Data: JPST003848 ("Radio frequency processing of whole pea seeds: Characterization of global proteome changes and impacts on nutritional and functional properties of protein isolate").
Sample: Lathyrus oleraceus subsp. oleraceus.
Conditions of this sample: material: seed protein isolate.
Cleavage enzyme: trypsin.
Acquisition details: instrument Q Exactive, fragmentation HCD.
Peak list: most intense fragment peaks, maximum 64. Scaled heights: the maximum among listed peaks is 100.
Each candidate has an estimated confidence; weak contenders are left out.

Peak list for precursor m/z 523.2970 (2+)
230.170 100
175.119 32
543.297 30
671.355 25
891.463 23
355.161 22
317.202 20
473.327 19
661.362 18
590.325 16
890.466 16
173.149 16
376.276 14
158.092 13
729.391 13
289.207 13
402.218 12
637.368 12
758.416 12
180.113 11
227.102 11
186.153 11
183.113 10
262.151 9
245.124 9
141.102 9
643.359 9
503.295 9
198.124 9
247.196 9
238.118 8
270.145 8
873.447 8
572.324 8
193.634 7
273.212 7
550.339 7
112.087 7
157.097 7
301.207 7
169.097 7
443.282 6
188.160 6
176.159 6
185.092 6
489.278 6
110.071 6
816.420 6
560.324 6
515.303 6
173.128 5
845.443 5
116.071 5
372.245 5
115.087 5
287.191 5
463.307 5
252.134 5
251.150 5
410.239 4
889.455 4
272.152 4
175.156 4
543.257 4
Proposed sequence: (+229.16)-SPEQLSR
Chance of being right: 0.90
Mods: a TMT 6/10/11-plex tag on the N-terminus
Monoisotopic mass: 1044.5767 Da
Precursor mass error: +2.7 ppm
Intensity explained: 43%
Bond coverage: 5 of 6
Observed mass: 1044.579 Da
Peak assignments: 175.119 = y1, 262.151 = y2, 503.295 = y4, 729.391 = y6, 317.202 = b1, 543.297 = b3, 671.355 = b4, 158.092 = y1-NH3, 245.124 = y2-NH3, 289.207 = a1, 515.303 = a3, 643.359 = a4, 355.161 = internal PEQ, 112.087 = immonium R-NH3, 230.170 = cleaved tag